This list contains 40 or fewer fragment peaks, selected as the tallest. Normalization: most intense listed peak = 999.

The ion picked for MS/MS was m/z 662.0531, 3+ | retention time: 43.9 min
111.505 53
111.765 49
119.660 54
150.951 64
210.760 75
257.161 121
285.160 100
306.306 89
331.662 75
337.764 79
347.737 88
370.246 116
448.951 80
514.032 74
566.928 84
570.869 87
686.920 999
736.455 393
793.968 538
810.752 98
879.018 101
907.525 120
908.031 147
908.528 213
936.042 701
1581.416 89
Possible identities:
1. IGGGIDVPVPRHSVGVVIGR - 90%
Molecular formula: C88H150N28O24
Explained intensity: 71%
Backbone bonds with an ion: 7 of 19
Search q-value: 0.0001
Source protein: Far upstream element-binding protein 2 (KHSRP, Q92945)
Protein positions: 321-340
Assignments:
111.505 53 none
111.765 49 none
119.660 54 none
150.951 64 none
210.760 75 none
257.161 121 none
285.160 100 b4
306.306 89 none
331.662 75 none
337.764 79 none
347.737 88 none
370.246 116 none
448.951 80 none
514.032 74 none
566.928 84 none
570.869 87 none
686.920 999 y13 2+
736.455 393 y14 2+
793.968 538 y15 2+
810.752 98 none
879.018 101 y17 2+
907.525 120 y18 2+
908.031 147 y18 2+ isotope
908.528 213 y18 2+ 2nd isotope
936.042 701 y19 2+
1581.416 89 none

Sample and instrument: The origin of the sample is Homo sapiens. Conditions of this sample: strain: HAP1; material: cells; genotype: ADO knockout, transfected with JUNB-FLAG plasmid; health: chronic myelogenous leukemia derived cell line; treatment: non-targeting control siRNA; dose: 25 nM siRNA; medium: IMDM; extract: JUNB-FLAG immunoprecipitation (Flag-Trap), Arg-C digest. The instrument in this experiment was Orbitrap Eclipse; ions were fragmented by HCD.